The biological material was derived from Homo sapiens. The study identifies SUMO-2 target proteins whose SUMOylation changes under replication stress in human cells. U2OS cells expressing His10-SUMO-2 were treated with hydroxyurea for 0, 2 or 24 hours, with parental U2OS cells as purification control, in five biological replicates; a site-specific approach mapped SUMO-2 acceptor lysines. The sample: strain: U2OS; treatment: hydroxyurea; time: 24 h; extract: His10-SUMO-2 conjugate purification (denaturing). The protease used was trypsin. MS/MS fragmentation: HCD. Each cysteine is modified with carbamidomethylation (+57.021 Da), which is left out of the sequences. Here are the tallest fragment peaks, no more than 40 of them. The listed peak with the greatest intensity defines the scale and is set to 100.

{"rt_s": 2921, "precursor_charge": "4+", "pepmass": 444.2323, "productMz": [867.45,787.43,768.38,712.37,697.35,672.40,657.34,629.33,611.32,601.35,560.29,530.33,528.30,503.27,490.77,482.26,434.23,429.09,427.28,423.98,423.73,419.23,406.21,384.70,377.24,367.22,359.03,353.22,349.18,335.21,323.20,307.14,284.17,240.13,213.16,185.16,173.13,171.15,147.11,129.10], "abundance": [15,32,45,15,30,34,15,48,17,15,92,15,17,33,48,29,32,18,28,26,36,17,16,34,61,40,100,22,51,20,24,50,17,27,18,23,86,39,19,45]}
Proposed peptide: EKLEFM(+15.99)LVAHGPVCK (prob. 99%)
Elemental formula: C79H128N20O22S2
Theoretical neutral mass: 1772.8953 Da
Mass error: +2.7 ppm
Explained intensity: 50%
Backbone bonds with an ion: 9 of 14
From protein: Fos-related antigen 2 (FOSL2, P15408)
Taxon: Homo sapiens
Measured neutral mass: 1772.900 Da
Peaks accounted for: 129.10 is y1-H2O; 147.11 is y1; 185.16 is int. LV-CO; 213.16 is int. LV; 240.13 is b2-H2O; 307.14 is y2; 349.18 is y6(2+); 353.22 is b3-H2O; 384.70 is y7(2+); 406.21 is y3; 434.23 is y8(2+); 482.26 is b4-H2O; 490.77 is y9(2+); 503.27 is y4; 560.29 is y5; 629.33 is b5-H2O; 697.35 is y6; 768.38 is y7; 867.45 is y8